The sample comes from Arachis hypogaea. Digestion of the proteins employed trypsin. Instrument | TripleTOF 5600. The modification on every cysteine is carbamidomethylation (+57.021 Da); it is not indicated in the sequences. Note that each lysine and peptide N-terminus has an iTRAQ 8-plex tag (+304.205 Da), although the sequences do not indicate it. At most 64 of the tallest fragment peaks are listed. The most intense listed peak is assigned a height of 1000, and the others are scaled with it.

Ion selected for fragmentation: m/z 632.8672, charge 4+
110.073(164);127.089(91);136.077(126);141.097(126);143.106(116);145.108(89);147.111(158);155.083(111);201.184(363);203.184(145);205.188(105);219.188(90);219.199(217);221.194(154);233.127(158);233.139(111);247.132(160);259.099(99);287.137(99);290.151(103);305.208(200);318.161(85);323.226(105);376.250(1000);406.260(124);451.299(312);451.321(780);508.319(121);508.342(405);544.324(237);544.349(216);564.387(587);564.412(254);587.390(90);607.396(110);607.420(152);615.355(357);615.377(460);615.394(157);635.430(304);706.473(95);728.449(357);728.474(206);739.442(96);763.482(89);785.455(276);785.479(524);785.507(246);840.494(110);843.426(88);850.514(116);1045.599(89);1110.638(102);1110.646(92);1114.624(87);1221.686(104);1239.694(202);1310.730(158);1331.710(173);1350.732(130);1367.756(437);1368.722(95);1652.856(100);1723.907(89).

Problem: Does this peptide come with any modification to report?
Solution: No, none to report.

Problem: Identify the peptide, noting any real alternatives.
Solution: {"TPVHTIATNAGVEGAVVVGK": "secure"}

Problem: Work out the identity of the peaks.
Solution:
ion	m/z
y1+	451.32
y2+	508.34
y3+	607.40
y4+	706.47
b1+	406.26
b4+	739.44
b5+	840.49
b9+	1239.69
b10+	1310.73
b11+	1367.76
b15+	1723.91
y8-NH3+	1045.60
b9-H2O+	1221.69
b11-NH3+	1350.73
imm. H	110.07

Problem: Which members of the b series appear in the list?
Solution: b1, b4, b5, b9, b10, b11 and b15.

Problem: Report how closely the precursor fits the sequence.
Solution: From the calculated m/z, 632.8719, an error of -7.4 ppm follows.

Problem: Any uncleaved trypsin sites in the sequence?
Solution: No, none.